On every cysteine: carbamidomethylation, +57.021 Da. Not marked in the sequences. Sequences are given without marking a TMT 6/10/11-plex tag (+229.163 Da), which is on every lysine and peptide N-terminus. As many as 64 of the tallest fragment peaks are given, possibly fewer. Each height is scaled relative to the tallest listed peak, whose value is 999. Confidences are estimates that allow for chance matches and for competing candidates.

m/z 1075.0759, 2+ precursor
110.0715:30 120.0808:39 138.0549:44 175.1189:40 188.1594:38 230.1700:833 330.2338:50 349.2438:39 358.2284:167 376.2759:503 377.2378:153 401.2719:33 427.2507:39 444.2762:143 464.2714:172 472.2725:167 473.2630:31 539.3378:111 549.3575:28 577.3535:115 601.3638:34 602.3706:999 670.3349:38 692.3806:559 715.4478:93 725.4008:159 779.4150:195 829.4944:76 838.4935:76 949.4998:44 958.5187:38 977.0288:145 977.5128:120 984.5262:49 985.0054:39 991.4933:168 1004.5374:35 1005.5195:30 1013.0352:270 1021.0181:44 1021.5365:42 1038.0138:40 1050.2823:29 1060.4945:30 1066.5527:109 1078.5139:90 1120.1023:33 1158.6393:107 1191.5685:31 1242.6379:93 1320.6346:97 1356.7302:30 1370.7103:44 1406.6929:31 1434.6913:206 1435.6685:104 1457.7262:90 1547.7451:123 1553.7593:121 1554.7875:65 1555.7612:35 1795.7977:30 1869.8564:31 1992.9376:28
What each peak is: y1+ at 376.2759 | y3+ at 602.3706 | y4+ at 715.4478 | y5+ at 829.4944 | y8+ at 1158.6393 | y10+ at 1370.7103 | b1+ at 377.2378 | b2+ at 464.2714 | b3+ at 577.3535 | b4+ at 692.3806 | b5+ at 779.4150 | b7+ at 991.4933 | b8+ at 1078.5139 | b10+ at 1320.6346 | b11+ at 1434.6913 | y12-H2O+ at 1554.7875 | y12-NH3+ at 1555.7612 | b8-H2O+ at 1060.4945 | a1+ at 349.2438 | a3+ at 549.3575 | a11+ at 1406.6929 | prec-NH3++ at 1066.5527 | immonium F at 120.0808 | whole tag at 230.1700
Top candidate: FSIDSPDSLENIPEK - 0.99
Modifications: only the fixed ones; Chemical formula: C90[13C]8H155N19[15N]2O32; Calculated mass: 2148.1356 Da; Precursor mass error: +0.8 ppm; Matched intensity: 63%; Bond coverage: 11 of 14; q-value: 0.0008; Measured neutral mass: 2148.137 Da; Cleavage: one end was not made by the enzyme; Order not fixed by the main ion series: P6-D7, L9-E10, P13-E14

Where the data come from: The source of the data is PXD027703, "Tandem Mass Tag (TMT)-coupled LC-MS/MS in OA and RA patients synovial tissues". Species of origin: Homo sapiens. Recorded for this sample: run type: fraction series; material: synovial tissue; mixed groups: rheumatoid arthritis pools and osteoarthritis pools; extract: high pH reversed-phase peptide fraction. Protein cleavage by trypsin. Instrument = Q Exactive; fragmentation = HCD.